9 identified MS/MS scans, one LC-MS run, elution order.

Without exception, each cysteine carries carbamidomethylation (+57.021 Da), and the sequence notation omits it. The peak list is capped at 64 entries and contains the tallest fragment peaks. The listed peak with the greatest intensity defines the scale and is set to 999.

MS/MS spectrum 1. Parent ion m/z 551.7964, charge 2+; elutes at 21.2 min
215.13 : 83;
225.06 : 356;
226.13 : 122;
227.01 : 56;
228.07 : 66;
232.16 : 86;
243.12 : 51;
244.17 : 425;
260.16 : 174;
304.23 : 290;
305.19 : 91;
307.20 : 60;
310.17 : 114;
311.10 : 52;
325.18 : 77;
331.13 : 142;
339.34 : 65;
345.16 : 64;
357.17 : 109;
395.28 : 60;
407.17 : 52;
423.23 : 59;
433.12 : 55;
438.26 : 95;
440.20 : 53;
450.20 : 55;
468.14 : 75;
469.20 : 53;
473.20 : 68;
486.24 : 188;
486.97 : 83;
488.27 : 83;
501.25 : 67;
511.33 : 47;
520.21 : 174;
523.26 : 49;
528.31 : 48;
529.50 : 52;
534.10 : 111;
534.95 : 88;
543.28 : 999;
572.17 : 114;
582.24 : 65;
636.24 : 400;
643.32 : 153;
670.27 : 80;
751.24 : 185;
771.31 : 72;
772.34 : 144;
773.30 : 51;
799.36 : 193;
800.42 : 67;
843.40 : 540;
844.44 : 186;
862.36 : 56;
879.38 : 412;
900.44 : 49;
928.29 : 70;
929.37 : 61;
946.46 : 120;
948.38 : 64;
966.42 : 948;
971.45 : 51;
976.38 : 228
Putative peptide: MKAEAAGSLPK (probable)
Assignments:
215.13 : 83 ?;
225.06 : 356 ?;
226.13 : 122 ?;
227.01 : 56 ?;
228.07 : 66 ?;
232.16 : 86 a2;
243.12 : 51 b2-NH3;
244.17 : 425 y2;
260.16 : 174 b2;
304.23 : 290 ?;
305.19 : 91 ?;
307.20 : 60 ?;
310.17 : 114 ?;
311.10 : 52 ?;
325.18 : 77 ?;
331.13 : 142 b3;
339.34 : 65 ?;
345.16 : 64 ?;
357.17 : 109 y3;
395.28 : 60 ?;
407.17 : 52 ?;
423.23 : 59 ?;
433.12 : 55 ?;
438.26 : 95 ?;
440.20 : 53 ?;
450.20 : 55 ?;
468.14 : 75 ?;
469.20 : 53 ?;
473.20 : 68 ?;
486.24 : 188 y10^2+;
486.97 : 83 ?;
488.27 : 83 ?;
501.25 : 67 y5;
511.33 : 47 ?;
520.21 : 174 ?;
523.26 : 49 ?;
528.31 : 48 ?;
529.50 : 52 ?;
534.10 : 111 ?;
534.95 : 88 ?;
543.28 : 999 parent-H2O^2+;
572.17 : 114 y6;
582.24 : 65 ?;
636.24 : 400 ?;
643.32 : 153 y7;
670.27 : 80 ?;
751.24 : 185 ?;
771.31 : 72 ?;
772.34 : 144 y8;
773.30 : 51 y8 isotope;
799.36 : 193 ?;
800.42 : 67 ?;
843.40 : 540 y9;
844.44 : 186 y9 isotope;
862.36 : 56 ?;
879.38 : 412 ?;
900.44 : 49 ?;
928.29 : 70 ?;
929.37 : 61 ?;
946.46 : 120 ?;
948.38 : 64 ?;
966.42 : 948 ?;
971.45 : 51 y10;
976.38 : 228 ?

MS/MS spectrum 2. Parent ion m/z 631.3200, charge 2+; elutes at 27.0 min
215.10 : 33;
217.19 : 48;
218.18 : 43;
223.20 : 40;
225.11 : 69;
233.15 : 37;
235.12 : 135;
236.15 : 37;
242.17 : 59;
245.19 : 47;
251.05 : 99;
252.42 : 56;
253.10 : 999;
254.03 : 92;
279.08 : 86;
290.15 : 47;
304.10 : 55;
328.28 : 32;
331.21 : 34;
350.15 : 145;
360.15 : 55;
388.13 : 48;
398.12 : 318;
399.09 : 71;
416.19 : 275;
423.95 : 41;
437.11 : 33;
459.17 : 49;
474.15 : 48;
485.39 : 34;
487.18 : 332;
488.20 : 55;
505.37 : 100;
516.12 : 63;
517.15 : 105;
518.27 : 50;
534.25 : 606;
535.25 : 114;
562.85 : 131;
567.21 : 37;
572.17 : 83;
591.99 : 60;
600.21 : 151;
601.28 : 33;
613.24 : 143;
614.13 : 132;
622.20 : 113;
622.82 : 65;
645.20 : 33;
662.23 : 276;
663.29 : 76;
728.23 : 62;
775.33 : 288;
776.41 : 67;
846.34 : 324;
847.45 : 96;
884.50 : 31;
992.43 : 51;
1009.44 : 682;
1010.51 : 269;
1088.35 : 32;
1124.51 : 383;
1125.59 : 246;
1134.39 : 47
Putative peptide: HDYALKPFDR (secure)
Assignments:
215.10 : 33 ?;
217.19 : 48 ?;
218.18 : 43 ?;
223.20 : 40 ?;
225.11 : 69 a2;
233.15 : 37 ?;
235.12 : 135 b2-H2O;
236.15 : 37 ?;
242.17 : 59 ?;
245.19 : 47 ?;
251.05 : 99 ?;
252.42 : 56 ?;
253.10 : 999 b2;
254.03 : 92 ?;
279.08 : 86 ?;
290.15 : 47 y2;
304.10 : 55 ?;
328.28 : 32 ?;
331.21 : 34 ?;
350.15 : 145 ?;
360.15 : 55 ?;
388.13 : 48 ?;
398.12 : 318 b3-H2O;
399.09 : 71 b3-H2O isotope;
416.19 : 275 b3;
423.95 : 41 ?;
437.11 : 33 y3;
459.17 : 49 a4;
474.15 : 48 ?;
485.39 : 34 ?;
487.18 : 332 b4;
488.20 : 55 b4 isotope;
505.37 : 100 y8^2+;
516.12 : 63 y4-H2O;
517.15 : 105 y4-NH3;
518.27 : 50 ?;
534.25 : 606 y4;
535.25 : 114 y4 isotope;
562.85 : 131 y9^2+;
567.21 : 37 ?;
572.17 : 83 a5;
591.99 : 60 ?;
600.21 : 151 b5;
601.28 : 33 b5 isotope;
613.24 : 143 ?;
614.13 : 132 ?;
622.20 : 113 parent-H2O^2+;
622.82 : 65 ?;
645.20 : 33 y5-NH3;
662.23 : 276 y5;
663.29 : 76 y5 isotope;
728.23 : 62 b6;
775.33 : 288 y6;
776.41 : 67 y6 isotope;
846.34 : 324 y7;
847.45 : 96 y7 isotope;
884.50 : 31 ?;
992.43 : 51 y8-NH3;
1009.44 : 682 y8;
1010.51 : 269 y8 isotope;
1088.35 : 32 ?;
1124.51 : 383 y9;
1125.59 : 246 y9 isotope;
1134.39 : 47 ?

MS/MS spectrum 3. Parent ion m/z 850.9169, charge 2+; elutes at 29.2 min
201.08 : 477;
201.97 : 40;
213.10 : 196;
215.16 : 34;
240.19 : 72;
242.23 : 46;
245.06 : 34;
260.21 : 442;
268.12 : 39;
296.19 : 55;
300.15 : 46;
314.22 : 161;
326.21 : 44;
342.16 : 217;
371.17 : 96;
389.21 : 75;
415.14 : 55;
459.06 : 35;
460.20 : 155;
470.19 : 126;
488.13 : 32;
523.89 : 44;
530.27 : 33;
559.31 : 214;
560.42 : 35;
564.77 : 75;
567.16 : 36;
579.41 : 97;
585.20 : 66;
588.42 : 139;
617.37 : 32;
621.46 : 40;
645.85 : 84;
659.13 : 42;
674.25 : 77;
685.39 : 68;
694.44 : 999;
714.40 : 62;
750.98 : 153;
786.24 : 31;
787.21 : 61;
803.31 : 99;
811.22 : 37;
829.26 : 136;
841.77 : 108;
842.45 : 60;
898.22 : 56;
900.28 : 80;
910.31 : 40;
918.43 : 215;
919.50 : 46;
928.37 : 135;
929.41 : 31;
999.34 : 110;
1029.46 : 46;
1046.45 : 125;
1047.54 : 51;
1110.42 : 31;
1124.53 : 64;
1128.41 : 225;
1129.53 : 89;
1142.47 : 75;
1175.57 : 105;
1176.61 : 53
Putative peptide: EALPDEKDEDVAEIK (secure)
Assignments:
201.08 : 477 b2;
201.97 : 40 ?;
213.10 : 196 ?;
215.16 : 34 ?;
240.19 : 72 ?;
242.23 : 46 y2-H2O;
245.06 : 34 ?;
260.21 : 442 y2;
268.12 : 39 ?;
296.19 : 55 b3-H2O;
300.15 : 46 ?;
314.22 : 161 b3;
326.21 : 44 ?;
342.16 : 217 ?;
371.17 : 96 y3-H2O;
389.21 : 75 y3;
415.14 : 55 ?;
459.06 : 35 ?;
460.20 : 155 y4;
470.19 : 126 ?;
488.13 : 32 ?;
523.89 : 44 y9^2+;
530.27 : 33 ?;
559.31 : 214 y5;
560.42 : 35 y5 isotope;
564.77 : 75 ?;
567.16 : 36 ?;
579.41 : 97 y10-H2O^2+;
585.20 : 66 ?;
588.42 : 139 y10^2+;
617.37 : 32 ?;
621.46 : 40 ?;
645.85 : 84 y11^2+;
659.13 : 42 ?;
674.25 : 77 y6;
685.39 : 68 ?;
694.44 : 999 y12^2+;
714.40 : 62 ?;
750.98 : 153 y13^2+;
786.24 : 31 ?;
787.21 : 61 ?;
803.31 : 99 y7;
811.22 : 37 ?;
829.26 : 136 ?;
841.77 : 108 parent-H2O^2+;
842.45 : 60 ?;
898.22 : 56 ?;
900.28 : 80 ?;
910.31 : 40 ?;
918.43 : 215 y8;
919.50 : 46 y8 isotope;
928.37 : 135 ?;
929.41 : 31 ?;
999.34 : 110 ?;
1029.46 : 46 y9-NH3;
1046.45 : 125 y9;
1047.54 : 51 y9 isotope;
1110.42 : 31 ?;
1124.53 : 64 b10-H2O;
1128.41 : 225 ?;
1129.53 : 89 ?;
1142.47 : 75 b10;
1175.57 : 105 y10;
1176.61 : 53 y10 isotope

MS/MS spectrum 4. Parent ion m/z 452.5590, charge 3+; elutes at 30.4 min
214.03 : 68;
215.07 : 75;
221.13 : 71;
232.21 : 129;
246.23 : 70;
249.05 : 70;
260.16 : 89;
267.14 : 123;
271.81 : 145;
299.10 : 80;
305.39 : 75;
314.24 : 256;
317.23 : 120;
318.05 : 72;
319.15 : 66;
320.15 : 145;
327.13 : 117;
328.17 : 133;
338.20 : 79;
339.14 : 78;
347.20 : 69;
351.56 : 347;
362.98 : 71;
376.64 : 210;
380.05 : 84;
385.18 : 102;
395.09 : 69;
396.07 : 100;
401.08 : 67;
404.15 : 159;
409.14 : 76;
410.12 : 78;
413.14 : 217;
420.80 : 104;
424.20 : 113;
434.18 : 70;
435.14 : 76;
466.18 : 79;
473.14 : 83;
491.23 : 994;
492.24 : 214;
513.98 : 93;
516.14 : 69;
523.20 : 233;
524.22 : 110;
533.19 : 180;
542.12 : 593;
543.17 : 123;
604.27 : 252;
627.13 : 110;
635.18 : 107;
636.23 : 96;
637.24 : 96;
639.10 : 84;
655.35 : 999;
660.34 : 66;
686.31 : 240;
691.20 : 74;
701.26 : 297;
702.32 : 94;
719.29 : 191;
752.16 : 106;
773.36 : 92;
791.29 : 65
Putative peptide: CDHELPISGSIK (secure)
Assignments:
214.03 : 68 ?;
215.07 : 75 ?;
221.13 : 71 ?;
232.21 : 129 ?;
246.23 : 70 y5^2+;
249.05 : 70 ?;
260.16 : 89 y2;
267.14 : 123 ?;
271.81 : 145 b4^2+;
299.10 : 80 ?;
305.39 : 75 ?;
314.24 : 256 ?;
317.23 : 120 ?;
318.05 : 72 ?;
319.15 : 66 ?;
320.15 : 145 ?;
327.13 : 117 ?;
328.17 : 133 b5^2+;
338.20 : 79 ?;
339.14 : 78 ?;
347.20 : 69 y3;
351.56 : 347 y7^2+;
362.98 : 71 ?;
376.64 : 210 b6^2+;
380.05 : 84 ?;
385.18 : 102 a3;
395.09 : 69 b3-H2O;
396.07 : 100 ?;
401.08 : 67 ?;
404.15 : 159 y4;
409.14 : 76 ?;
410.12 : 78 ?;
413.14 : 217 b3;
420.80 : 104 ?;
424.20 : 113 ?;
434.18 : 70 ?;
435.14 : 76 ?;
466.18 : 79 ?;
473.14 : 83 ?;
491.23 : 994 y5;
492.24 : 214 y5 isotope;
513.98 : 93 ?;
516.14 : 69 ?;
523.20 : 233 ?;
524.22 : 110 ?;
533.19 : 180 ?;
542.12 : 593 b4;
543.17 : 123 b4 isotope;
604.27 : 252 y6;
627.13 : 110 ?;
635.18 : 107 ?;
636.23 : 96 ?;
637.24 : 96 b5-H2O;
639.10 : 84 ?;
655.35 : 999 b5;
660.34 : 66 ?;
686.31 : 240 ?;
691.20 : 74 ?;
701.26 : 297 y7;
702.32 : 94 y7 isotope;
719.29 : 191 ?;
752.16 : 106 b6;
773.36 : 92 ?;
791.29 : 65 ?

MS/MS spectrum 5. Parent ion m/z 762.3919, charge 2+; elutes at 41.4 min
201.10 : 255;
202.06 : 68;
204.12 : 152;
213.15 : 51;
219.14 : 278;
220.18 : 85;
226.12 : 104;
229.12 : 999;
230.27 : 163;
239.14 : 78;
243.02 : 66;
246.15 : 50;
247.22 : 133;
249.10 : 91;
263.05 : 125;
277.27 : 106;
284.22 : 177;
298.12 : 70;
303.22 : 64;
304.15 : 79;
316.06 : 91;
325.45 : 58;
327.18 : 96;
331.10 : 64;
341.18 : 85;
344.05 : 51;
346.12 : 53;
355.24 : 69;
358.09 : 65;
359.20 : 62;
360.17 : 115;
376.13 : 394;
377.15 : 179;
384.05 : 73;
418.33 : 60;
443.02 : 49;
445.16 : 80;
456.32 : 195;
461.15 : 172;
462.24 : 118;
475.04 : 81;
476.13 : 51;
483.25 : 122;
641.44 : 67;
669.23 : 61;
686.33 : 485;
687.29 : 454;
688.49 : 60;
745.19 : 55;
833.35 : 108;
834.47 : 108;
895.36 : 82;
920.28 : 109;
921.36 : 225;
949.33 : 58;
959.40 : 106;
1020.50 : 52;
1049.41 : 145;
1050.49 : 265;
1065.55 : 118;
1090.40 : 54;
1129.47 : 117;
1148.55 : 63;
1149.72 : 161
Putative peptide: VEFVESFPQTGVGK (secure)
Assignments:
201.10 : 255 a2;
202.06 : 68 ?;
204.12 : 152 y2;
213.15 : 51 ?;
219.14 : 278 ?;
220.18 : 85 ?;
226.12 : 104 ?;
229.12 : 999 b2;
230.27 : 163 ?;
239.14 : 78 ?;
243.02 : 66 ?;
246.15 : 50 ?;
247.22 : 133 ?;
249.10 : 91 ?;
263.05 : 125 ?;
277.27 : 106 ?;
284.22 : 177 ?;
298.12 : 70 ?;
303.22 : 64 y3;
304.15 : 79 ?;
316.06 : 91 ?;
325.45 : 58 ?;
327.18 : 96 ?;
331.10 : 64 ?;
341.18 : 85 ?;
344.05 : 51 ?;
346.12 : 53 ?;
355.24 : 69 ?;
358.09 : 65 b3-H2O;
359.20 : 62 ?;
360.17 : 115 y4;
376.13 : 394 b3;
377.15 : 179 ?;
384.05 : 73 ?;
418.33 : 60 ?;
443.02 : 49 ?;
445.16 : 80 ?;
456.32 : 195 ?;
461.15 : 172 y5;
462.24 : 118 ?;
475.04 : 81 b4;
476.13 : 51 ?;
483.25 : 122 ?;
641.44 : 67 ?;
669.23 : 61 y7-NH3;
686.33 : 485 y7;
687.29 : 454 ?;
688.49 : 60 ?;
745.19 : 55 ?;
833.35 : 108 y8;
834.47 : 108 ?;
895.36 : 82 ?;
920.28 : 109 y9;
921.36 : 225 ?;
949.33 : 58 ?;
959.40 : 106 ?;
1020.50 : 52 ?;
1049.41 : 145 y10;
1050.49 : 265 ?;
1065.55 : 118 ?;
1090.40 : 54 ?;
1129.47 : 117 ?;
1148.55 : 63 y11;
1149.72 : 161 ?

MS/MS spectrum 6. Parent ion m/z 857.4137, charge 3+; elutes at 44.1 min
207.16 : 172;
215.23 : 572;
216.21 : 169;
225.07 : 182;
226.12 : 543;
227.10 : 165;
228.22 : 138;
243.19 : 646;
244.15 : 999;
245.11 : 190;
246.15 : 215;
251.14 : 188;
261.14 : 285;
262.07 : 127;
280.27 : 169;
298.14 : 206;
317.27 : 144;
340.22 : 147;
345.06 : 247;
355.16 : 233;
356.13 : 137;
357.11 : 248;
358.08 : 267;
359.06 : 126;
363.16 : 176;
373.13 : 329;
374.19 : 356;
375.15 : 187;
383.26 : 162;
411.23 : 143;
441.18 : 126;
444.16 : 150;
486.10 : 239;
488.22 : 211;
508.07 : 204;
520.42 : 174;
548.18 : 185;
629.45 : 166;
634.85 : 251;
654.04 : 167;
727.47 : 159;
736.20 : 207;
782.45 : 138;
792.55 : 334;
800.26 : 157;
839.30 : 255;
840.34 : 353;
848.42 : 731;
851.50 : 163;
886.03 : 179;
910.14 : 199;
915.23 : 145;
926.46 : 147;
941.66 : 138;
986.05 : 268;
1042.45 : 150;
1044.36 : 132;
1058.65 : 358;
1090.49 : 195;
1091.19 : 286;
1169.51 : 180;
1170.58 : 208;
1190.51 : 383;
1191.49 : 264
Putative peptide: VGSFPSILHSYKPLEDYEGM[Oxidation]ER (probable)
Assignments:
207.16 : 172 ?;
215.23 : 572 ?;
216.21 : 169 ?;
225.07 : 182 ?;
226.12 : 543 b3-H2O or y3^2+;
227.10 : 165 ?;
228.22 : 138 ?;
243.19 : 646 ?;
244.15 : 999 b3;
245.11 : 190 ?;
246.15 : 215 ?;
251.14 : 188 ?;
261.14 : 285 ?;
262.07 : 127 ?;
280.27 : 169 ?;
298.14 : 206 ?;
317.27 : 144 ?;
340.22 : 147 ?;
345.06 : 247 ?;
355.16 : 233 ?;
356.13 : 137 ?;
357.11 : 248 ?;
358.08 : 267 ?;
359.06 : 126 ?;
363.16 : 176 ?;
373.13 : 329 b4-H2O;
374.19 : 356 ?;
375.15 : 187 ?;
383.26 : 162 ?;
411.23 : 143 ?;
441.18 : 126 ?;
444.16 : 150 ?;
486.10 : 239 ?;
488.22 : 211 b5;
508.07 : 204 y4;
520.42 : 174 ?;
548.18 : 185 ?;
629.45 : 166 ?;
634.85 : 251 ?;
654.04 : 167 ?;
727.47 : 159 ?;
736.20 : 207 ?;
782.45 : 138 ?;
792.55 : 334 ?;
800.26 : 157 y6;
839.30 : 255 ?;
840.34 : 353 ?;
848.42 : 731 ?;
851.50 : 163 parent-H2O^3+;
886.03 : 179 ?;
910.14 : 199 ?;
915.23 : 145 y7;
926.46 : 147 ?;
941.66 : 138 ?;
986.05 : 268 ?;
1042.45 : 150 y17^2+;
1044.36 : 132 y8;
1058.65 : 358 ?;
1090.49 : 195 y18^2+;
1091.19 : 286 ?;
1169.51 : 180 ?;
1170.58 : 208 ?;
1190.51 : 383 ?;
1191.49 : 264 ?

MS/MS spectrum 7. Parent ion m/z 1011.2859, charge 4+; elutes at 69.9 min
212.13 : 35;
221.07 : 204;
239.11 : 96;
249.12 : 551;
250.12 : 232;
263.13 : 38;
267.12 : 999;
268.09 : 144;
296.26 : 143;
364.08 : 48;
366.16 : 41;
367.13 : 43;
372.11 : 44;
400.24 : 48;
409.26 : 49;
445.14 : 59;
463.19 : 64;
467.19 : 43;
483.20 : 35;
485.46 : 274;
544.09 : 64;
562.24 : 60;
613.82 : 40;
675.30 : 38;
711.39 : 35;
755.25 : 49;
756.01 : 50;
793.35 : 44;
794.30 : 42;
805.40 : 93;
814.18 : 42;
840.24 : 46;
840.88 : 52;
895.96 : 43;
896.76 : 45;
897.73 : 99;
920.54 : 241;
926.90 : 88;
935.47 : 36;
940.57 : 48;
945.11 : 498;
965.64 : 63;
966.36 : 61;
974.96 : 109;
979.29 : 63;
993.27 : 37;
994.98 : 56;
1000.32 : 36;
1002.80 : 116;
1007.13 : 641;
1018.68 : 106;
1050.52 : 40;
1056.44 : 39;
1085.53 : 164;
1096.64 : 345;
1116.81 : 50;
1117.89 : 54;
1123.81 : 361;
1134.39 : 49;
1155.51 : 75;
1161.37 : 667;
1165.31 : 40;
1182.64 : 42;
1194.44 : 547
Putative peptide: EHPVVINSIASHHGDEEPTSIIAVLVAAADALSAARPGAR (secure)
Assignments:
212.13 : 35 ?;
221.07 : 204 ?;
239.11 : 96 a2;
249.12 : 551 b2-H2O;
250.12 : 232 ?;
263.13 : 38 ?;
267.12 : 999 b2;
268.09 : 144 ?;
296.26 : 143 ?;
364.08 : 48 b3;
366.16 : 41 ?;
367.13 : 43 ?;
372.11 : 44 ?;
400.24 : 48 y4;
409.26 : 49 ?;
445.14 : 59 b4-H2O;
463.19 : 64 b4;
467.19 : 43 ?;
483.20 : 35 ?;
485.46 : 274 y10^2+;
544.09 : 64 ?;
562.24 : 60 b5;
613.82 : 40 y13^2+;
675.30 : 38 b6;
711.39 : 35 b13^2+;
755.25 : 49 ?;
756.01 : 50 ?;
793.35 : 44 ?;
794.30 : 42 ?;
805.40 : 93 y17^2+;
814.18 : 42 ?;
840.24 : 46 ?;
840.88 : 52 ?;
895.96 : 43 ?;
896.76 : 45 ?;
897.73 : 99 ?;
920.54 : 241 y28^3+;
926.90 : 88 b17^2+;
935.47 : 36 ?;
940.57 : 48 ?;
945.11 : 498 ?;
965.64 : 63 ?;
966.36 : 61 ?;
974.96 : 109 b18^2+;
979.29 : 63 ?;
993.27 : 37 ?;
994.98 : 56 ?;
1000.32 : 36 ?;
1002.80 : 116 ?;
1007.13 : 641 parent-H2O^4+;
1018.68 : 106 y31^3+;
1050.52 : 40 ?;
1056.44 : 39 ?;
1085.53 : 164 y33^3+;
1096.64 : 345 ?;
1116.81 : 50 ?;
1117.89 : 54 ?;
1123.81 : 361 ?;
1134.39 : 49 ?;
1155.51 : 75 y12;
1161.37 : 667 ?;
1165.31 : 40 ?;
1182.64 : 42 ?;
1194.44 : 547 y36^3+

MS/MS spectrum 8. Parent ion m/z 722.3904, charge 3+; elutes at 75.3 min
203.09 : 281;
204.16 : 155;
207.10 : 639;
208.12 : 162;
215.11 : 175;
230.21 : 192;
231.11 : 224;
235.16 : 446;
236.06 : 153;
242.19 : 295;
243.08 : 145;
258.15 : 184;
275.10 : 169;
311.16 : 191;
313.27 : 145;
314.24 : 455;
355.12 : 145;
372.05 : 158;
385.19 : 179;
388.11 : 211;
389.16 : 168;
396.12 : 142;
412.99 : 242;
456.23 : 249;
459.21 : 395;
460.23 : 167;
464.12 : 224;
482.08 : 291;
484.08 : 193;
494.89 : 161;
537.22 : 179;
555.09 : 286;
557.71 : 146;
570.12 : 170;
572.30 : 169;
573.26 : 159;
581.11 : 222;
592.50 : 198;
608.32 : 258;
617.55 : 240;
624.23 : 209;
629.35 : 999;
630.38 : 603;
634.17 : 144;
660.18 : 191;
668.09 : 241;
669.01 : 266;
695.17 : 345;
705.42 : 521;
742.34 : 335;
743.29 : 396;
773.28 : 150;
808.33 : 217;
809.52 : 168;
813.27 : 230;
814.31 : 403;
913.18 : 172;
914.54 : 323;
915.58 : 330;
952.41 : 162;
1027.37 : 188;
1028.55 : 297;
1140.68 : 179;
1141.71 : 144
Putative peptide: AYSTEMNDILLTALGLALQK (secure)
Assignments:
203.09 : 281 ?;
204.16 : 155 ?;
207.10 : 639 a2;
208.12 : 162 ?;
215.11 : 175 ?;
230.21 : 192 y4^2+;
231.11 : 224 ?;
235.16 : 446 b2;
236.06 : 153 ?;
242.19 : 295 ?;
243.08 : 145 ?;
258.15 : 184 y2-NH3;
275.10 : 169 y2;
311.16 : 191 ?;
313.27 : 145 ?;
314.24 : 455 ?;
355.12 : 145 ?;
372.05 : 158 ?;
385.19 : 179 ?;
388.11 : 211 y3;
389.16 : 168 ?;
396.12 : 142 ?;
412.99 : 242 ?;
456.23 : 249 ?;
459.21 : 395 y4;
460.23 : 167 y4 isotope;
464.12 : 224 ?;
482.08 : 291 ?;
484.08 : 193 ?;
494.89 : 161 ?;
537.22 : 179 ?;
555.09 : 286 ?;
557.71 : 146 ?;
570.12 : 170 ?;
572.30 : 169 y5;
573.26 : 159 ?;
581.11 : 222 ?;
592.50 : 198 ?;
608.32 : 258 ?;
617.55 : 240 ?;
624.23 : 209 ?;
629.35 : 999 y6;
630.38 : 603 ?;
634.17 : 144 ?;
660.18 : 191 ?;
668.09 : 241 ?;
669.01 : 266 ?;
695.17 : 345 ?;
705.42 : 521 ?;
742.34 : 335 y7;
743.29 : 396 ?;
773.28 : 150 ?;
808.33 : 217 ?;
809.52 : 168 ?;
813.27 : 230 y8;
814.31 : 403 ?;
913.18 : 172 ?;
914.54 : 323 y9;
915.58 : 330 ?;
952.41 : 162 ?;
1027.37 : 188 ?;
1028.55 : 297 ?;
1140.68 : 179 y11;
1141.71 : 144 y11 isotope

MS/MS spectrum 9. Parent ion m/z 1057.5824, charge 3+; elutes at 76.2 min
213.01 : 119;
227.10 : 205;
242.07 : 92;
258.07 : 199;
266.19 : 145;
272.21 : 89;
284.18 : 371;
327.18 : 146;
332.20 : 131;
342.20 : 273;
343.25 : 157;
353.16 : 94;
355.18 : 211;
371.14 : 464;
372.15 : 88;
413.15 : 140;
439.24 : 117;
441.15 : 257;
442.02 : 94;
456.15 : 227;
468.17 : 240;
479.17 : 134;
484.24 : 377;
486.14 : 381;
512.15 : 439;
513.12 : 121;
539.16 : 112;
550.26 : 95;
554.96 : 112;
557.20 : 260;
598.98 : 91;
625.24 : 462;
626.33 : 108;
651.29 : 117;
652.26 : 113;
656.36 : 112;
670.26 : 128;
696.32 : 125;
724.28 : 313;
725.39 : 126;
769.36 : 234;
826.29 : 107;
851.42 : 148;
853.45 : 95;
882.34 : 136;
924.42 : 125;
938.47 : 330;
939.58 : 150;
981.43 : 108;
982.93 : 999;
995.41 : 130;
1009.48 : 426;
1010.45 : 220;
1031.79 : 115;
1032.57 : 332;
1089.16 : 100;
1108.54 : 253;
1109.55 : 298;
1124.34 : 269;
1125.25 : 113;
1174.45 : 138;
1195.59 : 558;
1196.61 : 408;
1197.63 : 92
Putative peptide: LIGAEPDEVAIVPSVSDALVSVASSLTAFGKK (secure)
Assignments:
213.01 : 119 ?;
227.10 : 205 b2;
242.07 : 92 ?;
258.07 : 199 ?;
266.19 : 145 b3-H2O;
272.21 : 89 ?;
284.18 : 371 b3;
327.18 : 146 a4;
332.20 : 131 y3;
342.20 : 273 ?;
343.25 : 157 ?;
353.16 : 94 ?;
355.18 : 211 b4;
371.14 : 464 ?;
372.15 : 88 ?;
413.15 : 140 ?;
439.24 : 117 ?;
441.15 : 257 ?;
442.02 : 94 ?;
456.15 : 227 ?;
468.17 : 240 ?;
479.17 : 134 y4;
484.24 : 377 b5;
486.14 : 381 ?;
512.15 : 439 ?;
513.12 : 121 ?;
539.16 : 112 ?;
550.26 : 95 y5;
554.96 : 112 ?;
557.20 : 260 ?;
598.98 : 91 ?;
625.24 : 462 ?;
626.33 : 108 ?;
651.29 : 117 y6;
652.26 : 113 ?;
656.36 : 112 ?;
670.26 : 128 ?;
696.32 : 125 b7;
724.28 : 313 ?;
725.39 : 126 ?;
769.36 : 234 ?;
826.29 : 107 ?;
851.42 : 148 y8;
853.45 : 95 ?;
882.34 : 136 b18^2+;
924.42 : 125 b9;
938.47 : 330 y9;
939.58 : 150 y9 isotope;
981.43 : 108 ?;
982.93 : 999 y20^2+;
995.41 : 130 b10;
1009.48 : 426 y10;
1010.45 : 220 y10 isotope;
1031.79 : 115 ?;
1032.57 : 332 ?;
1089.16 : 100 ?;
1108.54 : 253 y11 or b11;
1109.55 : 298 ?;
1124.34 : 269 y23^2+;
1125.25 : 113 ?;
1174.45 : 138 ?;
1195.59 : 558 y12;
1196.61 : 408 y12 isotope;
1197.63 : 92 ?

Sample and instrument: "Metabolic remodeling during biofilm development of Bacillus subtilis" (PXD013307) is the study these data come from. The biological material was derived from Bacillus subtilis subsp. subtilis NCIB 3610 = ATCC 6051 = DSM 10. Sample details: strain: NCIB 3610; material: pellicle biofilm cells; time: 28 h. Proteins were digested with trypsin. The technique used to fragment the peptides was HCD. Fragments were measured at unit resolution, so match them within 0.5 m/z.